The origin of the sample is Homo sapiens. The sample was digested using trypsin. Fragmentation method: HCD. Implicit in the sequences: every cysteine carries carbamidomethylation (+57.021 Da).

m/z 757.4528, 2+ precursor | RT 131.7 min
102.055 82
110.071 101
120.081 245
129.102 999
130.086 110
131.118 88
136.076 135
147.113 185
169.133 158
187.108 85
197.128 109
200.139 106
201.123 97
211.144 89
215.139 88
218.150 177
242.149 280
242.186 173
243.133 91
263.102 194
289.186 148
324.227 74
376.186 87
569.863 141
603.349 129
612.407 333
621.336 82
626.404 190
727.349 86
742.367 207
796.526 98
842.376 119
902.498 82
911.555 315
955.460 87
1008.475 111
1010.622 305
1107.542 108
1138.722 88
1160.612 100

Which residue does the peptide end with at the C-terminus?
Residue: lysine (K).

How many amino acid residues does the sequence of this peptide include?
Residue count: 14.

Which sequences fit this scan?
FDIKVDAIPLLAAK
Match probability: 99%

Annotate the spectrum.
147.113 (y1), 218.150 (y2), 289.186 (y3), 612.407 (y6), 796.526 (y8), 911.555 (y9), 1010.622 (y10), 1138.722 (y11), 569.863 (y11++), 626.404 (y12++), 263.102 (b2), 376.186 (b3), 603.349 (b5), 902.498 (b8), 129.102 (y1-H2O), 130.086 (y1-NH3), 200.139 (y2-H2O), 201.123 (y2-NH3), 211.144 (IP internal), 242.186 (IK internal), 324.227 (IPL internal), 120.081 (immonium F)

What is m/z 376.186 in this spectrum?
m/z 376.186 = b3; the first 3 residues (FDI), charge 1+.

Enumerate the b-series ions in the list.
b2, b3, b5 and b8.